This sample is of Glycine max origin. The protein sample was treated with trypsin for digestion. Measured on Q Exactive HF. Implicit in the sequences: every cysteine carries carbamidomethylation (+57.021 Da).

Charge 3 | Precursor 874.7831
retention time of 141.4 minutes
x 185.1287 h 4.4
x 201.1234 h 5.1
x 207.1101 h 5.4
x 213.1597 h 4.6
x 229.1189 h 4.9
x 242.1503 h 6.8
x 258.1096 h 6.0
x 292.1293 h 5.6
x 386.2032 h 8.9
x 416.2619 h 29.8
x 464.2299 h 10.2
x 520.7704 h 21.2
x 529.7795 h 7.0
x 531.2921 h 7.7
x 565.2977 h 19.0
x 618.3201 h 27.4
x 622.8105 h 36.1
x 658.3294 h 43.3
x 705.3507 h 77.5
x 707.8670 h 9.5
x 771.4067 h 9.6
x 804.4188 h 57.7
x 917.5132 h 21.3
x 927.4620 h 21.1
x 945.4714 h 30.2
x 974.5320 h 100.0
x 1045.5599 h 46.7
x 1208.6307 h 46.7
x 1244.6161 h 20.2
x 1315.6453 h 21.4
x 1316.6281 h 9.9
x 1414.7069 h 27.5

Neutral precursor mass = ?
Result 2621.327 Da; calc: (m/z − 1.00728) × 3.

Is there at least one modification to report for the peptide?
The answer is no.

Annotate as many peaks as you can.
[(185.1287, "int(IA)"), (201.1234, "int(LS)"), (213.1597, "int(LV)"), (242.1503, "int(QL)"), (258.1096, "int(ADA)"), (292.1293, "int(YAG)"), (386.2032, "b7++"), (416.2619, "y3"), (464.2299, "b9-H2O++"), (520.7704, "b10-H2O++"), (529.7795, "b10++"), (531.2921, "y4"), (565.2977, "b11++"), (618.3201, "y5"), (622.8105, "b12++"), (658.3294, "b13++"), (705.3507, "y6"), (707.8670, "b14++"), (771.4067, "b7"), (804.4188, "y7"), (917.5132, "y8"), (927.4620, "b9-H2O"), (945.4714, "b9"), (974.5320, "y9"), (1045.5599, "y10"), (1208.6307, "y11"), (1244.6161, "b12"), (1315.6453, "b13"), (1414.7069, "b14")]

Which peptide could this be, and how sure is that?
* TRPSDTLSSIADAVYAGLVSSDQLR: 99%